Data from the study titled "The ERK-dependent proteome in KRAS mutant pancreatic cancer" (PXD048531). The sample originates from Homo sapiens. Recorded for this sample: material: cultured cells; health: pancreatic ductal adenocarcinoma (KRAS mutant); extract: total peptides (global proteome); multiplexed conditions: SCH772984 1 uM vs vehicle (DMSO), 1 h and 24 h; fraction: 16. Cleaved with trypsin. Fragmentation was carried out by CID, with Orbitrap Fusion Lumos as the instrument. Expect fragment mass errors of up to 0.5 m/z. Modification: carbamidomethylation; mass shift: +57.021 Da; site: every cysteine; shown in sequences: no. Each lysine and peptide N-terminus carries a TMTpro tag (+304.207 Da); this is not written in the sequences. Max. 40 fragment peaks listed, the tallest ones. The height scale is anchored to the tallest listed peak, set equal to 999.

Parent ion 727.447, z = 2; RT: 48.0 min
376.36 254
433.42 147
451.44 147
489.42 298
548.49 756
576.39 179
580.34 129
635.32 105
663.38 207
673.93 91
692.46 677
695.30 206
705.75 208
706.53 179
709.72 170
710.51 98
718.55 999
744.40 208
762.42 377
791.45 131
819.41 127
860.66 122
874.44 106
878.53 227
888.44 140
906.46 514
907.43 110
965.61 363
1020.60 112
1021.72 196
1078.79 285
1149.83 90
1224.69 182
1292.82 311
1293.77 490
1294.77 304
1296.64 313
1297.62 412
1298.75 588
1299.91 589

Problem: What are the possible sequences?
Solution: ALSSVGSPK
Match probability: 0.99

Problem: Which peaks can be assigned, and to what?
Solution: 376.36 -> b1 | 433.42 -> y1-H2O | 451.44 -> y1 | 489.42 -> b2 | 548.49 -> y2 or a3 | 576.39 -> b3 | 635.32 -> y3 | 663.38 -> b4 | 692.46 -> y4 | 718.55 -> p-H2O 2+ | 744.40 -> b5-H2O | 762.42 -> b5 | 791.45 -> y5 | 819.41 -> b6 | 878.53 -> y6 | 888.44 -> b7-H2O | 906.46 -> b7 | 907.43 -> b7 13C | 965.61 -> y7 | 1078.79 -> y8

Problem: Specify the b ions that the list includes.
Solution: b1, b2, b3, b4, b5, b6 and b7.

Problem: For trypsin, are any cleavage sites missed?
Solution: None present.

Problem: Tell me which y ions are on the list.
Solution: y1, y3, y4, y5, y6, y7 and y8.